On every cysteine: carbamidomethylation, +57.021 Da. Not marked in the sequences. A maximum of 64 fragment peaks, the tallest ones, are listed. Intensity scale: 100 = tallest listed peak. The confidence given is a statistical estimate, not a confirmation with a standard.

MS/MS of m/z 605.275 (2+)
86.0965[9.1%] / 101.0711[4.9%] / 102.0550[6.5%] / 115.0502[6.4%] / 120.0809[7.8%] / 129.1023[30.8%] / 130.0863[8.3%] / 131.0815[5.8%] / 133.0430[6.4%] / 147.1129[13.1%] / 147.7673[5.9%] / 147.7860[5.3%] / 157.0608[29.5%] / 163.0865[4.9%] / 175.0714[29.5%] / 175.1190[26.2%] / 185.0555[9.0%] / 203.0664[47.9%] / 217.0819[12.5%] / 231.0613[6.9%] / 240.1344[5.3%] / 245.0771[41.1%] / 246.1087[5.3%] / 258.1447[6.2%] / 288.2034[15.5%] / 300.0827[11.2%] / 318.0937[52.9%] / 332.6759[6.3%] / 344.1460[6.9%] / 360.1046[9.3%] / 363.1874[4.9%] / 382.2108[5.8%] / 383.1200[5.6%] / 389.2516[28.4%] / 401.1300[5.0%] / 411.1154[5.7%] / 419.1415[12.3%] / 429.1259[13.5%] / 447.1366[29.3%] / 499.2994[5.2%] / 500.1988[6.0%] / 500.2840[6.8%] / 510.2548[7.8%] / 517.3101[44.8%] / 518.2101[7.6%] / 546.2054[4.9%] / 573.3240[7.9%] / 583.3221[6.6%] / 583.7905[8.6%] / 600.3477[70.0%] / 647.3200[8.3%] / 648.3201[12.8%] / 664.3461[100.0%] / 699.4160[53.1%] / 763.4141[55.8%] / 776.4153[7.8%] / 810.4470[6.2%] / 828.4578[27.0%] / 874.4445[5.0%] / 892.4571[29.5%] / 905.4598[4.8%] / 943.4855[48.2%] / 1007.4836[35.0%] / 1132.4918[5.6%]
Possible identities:
1. SDDEVM[Oxidation]QTIR | 0.99
Modified residues: oxidation on M6
Elemental formula: C47H80N14O21S
Theoretical neutral mass: 1208.5343 Da
Share of listed intensity explained: 79%
Order not fixed by the main ion series: S1-D2
Fragment matches:
y1: 175.12
y2: 288.20
y3: 389.25
y4: 517.31
y5: 664.35
y5++: 332.68
y6: 763.41
y6++: 382.21
y7: 892.46
y8: 1007.48
b2: 203.07
b3: 318.09
b4: 447.14
b5: 546.21
y4-H2O: 499.30
y4-NH3: 500.28
y5-CH4SO: 600.35
y5-NH3: 647.32
y6-CH4SO: 699.42
y7-CH4SO: 828.46
y7-H2O: 874.44
y8-CH4SO: 943.49
b2-H2O: 185.06
b3-H2O: 300.08
b4-H2O: 429.13
a2: 175.07
a4: 419.14
a5: 518.21
internal-DE-CO: 217.08
internal-DD: 231.06
internal-DE: 245.08
internal-DEV: 344.15
internal-DDE: 360.10
immonium L/I: 86.10
immonium Q: 101.07
immonium E: 102.06

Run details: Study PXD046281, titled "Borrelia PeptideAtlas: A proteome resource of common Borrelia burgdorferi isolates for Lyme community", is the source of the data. The sample derives from Borreliella burgdorferi. Conditions of this sample: run type: fraction series; strain: B31-5A4; extract: total proteome, high pH reversed-phase fractionation; fraction: fraction 5.